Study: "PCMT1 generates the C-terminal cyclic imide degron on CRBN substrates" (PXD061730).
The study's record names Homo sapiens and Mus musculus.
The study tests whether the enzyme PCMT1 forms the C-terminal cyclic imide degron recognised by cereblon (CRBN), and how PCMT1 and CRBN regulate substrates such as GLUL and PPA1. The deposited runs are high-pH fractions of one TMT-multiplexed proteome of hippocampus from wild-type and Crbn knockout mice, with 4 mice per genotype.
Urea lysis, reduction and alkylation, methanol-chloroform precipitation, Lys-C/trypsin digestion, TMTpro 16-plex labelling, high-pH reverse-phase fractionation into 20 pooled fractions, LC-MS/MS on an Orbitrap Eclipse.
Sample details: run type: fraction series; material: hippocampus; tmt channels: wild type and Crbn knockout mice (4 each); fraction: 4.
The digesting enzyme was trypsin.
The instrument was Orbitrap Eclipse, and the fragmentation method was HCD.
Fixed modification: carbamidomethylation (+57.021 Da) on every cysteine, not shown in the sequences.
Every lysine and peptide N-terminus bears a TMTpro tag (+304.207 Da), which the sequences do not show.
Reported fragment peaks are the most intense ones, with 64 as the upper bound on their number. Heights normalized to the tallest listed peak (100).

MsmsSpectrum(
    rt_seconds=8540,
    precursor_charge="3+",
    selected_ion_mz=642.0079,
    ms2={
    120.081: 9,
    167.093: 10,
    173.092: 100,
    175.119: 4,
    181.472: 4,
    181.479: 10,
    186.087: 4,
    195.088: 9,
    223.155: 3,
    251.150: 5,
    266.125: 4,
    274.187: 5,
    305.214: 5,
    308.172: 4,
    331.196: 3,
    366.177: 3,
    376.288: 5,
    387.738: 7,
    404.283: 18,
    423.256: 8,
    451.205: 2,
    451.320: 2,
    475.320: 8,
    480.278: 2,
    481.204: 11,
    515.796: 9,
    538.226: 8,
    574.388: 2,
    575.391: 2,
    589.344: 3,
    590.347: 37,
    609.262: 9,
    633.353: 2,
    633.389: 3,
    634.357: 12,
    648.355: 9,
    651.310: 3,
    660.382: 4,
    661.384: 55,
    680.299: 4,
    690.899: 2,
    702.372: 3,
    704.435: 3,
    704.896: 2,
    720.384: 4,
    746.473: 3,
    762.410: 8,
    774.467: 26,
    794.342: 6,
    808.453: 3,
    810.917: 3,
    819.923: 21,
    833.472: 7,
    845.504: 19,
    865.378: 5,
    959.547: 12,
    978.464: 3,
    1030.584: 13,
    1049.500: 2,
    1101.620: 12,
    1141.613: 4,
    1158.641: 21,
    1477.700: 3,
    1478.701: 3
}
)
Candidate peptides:
- VADALANAAGHLDDLPG (99%)
Monoisotopic mass: 1923.0022 Da; Share of listed intensity explained: 74%; Backbone bonds with an ion: 15 of 16; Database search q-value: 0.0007; Observed mass: 1923.002 Da; Cleavage: one end was not made by the enzyme
Fragment ions:
  173.092 y2
  661.384 b4
  590.347 b3
  774.467 b5
  819.923 b14++
  1158.641 b10
  845.504 b6
  404.283 b1
  1030.584 b8
  959.547 b7
  1101.620 b9
  481.204 internal HLDD
  167.093 internal GH-CO
  648.355 b11++
  195.088 internal GH
  762.410 b13++
  475.320 b2
  305.214 whole tag
  376.288 a1
  251.150 internal HL
  266.125 internal AGH
  1141.613 b10-NH3
  308.172 internal GHL
  186.087 internal AN
  746.473 a5
  633.389 a4
  810.917 b14-H2O++
  223.155 internal HL-CO
  366.177 internal HLD
  704.896 b12++